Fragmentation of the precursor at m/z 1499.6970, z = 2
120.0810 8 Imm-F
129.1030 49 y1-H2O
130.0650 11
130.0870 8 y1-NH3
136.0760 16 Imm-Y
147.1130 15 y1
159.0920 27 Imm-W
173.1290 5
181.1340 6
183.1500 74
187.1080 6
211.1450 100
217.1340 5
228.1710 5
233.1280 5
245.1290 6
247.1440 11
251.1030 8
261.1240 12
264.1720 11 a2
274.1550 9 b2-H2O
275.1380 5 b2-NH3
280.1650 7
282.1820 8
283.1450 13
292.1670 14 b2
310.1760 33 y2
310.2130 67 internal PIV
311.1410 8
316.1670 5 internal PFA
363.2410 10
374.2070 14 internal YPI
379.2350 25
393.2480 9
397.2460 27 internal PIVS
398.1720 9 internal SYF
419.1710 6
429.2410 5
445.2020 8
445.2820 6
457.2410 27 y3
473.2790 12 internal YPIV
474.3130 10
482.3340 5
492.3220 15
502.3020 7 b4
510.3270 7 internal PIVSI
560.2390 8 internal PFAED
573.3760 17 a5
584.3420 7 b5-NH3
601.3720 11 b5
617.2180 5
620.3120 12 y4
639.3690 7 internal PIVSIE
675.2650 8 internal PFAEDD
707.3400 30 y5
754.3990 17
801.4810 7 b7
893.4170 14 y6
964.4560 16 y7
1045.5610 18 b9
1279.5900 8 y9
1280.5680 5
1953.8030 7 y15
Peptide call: KYPIVSIEDPFAEDDWEAWSYFYK
Probability correct: 0.99
Modified residues: none
Mass error: +1.5 ppm
Intensity explained: 57%
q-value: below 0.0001
Organism: Neurospora crassa
Order not shown by the fragments: K1-Y2, P3-I4, S6-I7, E8-D9, P10-D15, W16-E17

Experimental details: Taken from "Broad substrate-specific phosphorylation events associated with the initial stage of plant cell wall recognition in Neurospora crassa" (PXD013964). Material from Neurospora crassa was analysed. Experimental condition: strain: FGSC 2489; genotype: wild type; medium: Vogel's salts, pre-grown on 2% sucrose; treatment: D-galacturonic acid + L-rhamnose; dose: 1 mM each; time: 2 minute. The proteins had been digested by trypsin. The spectra were recorded on Q Exactive.